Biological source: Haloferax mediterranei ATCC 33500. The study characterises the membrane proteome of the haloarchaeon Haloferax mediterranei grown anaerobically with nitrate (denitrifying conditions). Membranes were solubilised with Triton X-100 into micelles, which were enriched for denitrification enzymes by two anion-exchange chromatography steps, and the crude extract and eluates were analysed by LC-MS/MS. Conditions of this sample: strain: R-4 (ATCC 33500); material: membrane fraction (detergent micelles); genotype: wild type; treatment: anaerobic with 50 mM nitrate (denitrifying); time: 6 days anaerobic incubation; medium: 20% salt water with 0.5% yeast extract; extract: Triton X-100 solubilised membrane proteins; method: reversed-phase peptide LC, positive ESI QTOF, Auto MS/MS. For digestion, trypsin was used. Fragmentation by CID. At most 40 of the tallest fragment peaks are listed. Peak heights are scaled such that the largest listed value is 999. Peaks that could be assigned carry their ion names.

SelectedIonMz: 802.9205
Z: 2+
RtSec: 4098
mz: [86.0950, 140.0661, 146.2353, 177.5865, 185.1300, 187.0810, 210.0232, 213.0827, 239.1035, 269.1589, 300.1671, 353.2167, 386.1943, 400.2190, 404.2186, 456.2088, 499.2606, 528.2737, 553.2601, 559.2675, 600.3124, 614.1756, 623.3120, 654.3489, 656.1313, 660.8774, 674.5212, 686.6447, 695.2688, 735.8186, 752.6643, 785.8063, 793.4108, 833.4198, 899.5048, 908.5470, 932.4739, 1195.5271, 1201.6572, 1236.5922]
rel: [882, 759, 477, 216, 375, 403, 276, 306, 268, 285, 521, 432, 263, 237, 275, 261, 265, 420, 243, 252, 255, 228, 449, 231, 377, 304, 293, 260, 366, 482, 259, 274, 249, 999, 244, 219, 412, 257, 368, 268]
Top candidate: no peptide assigned
Measured neutral mass: 1603.826 Da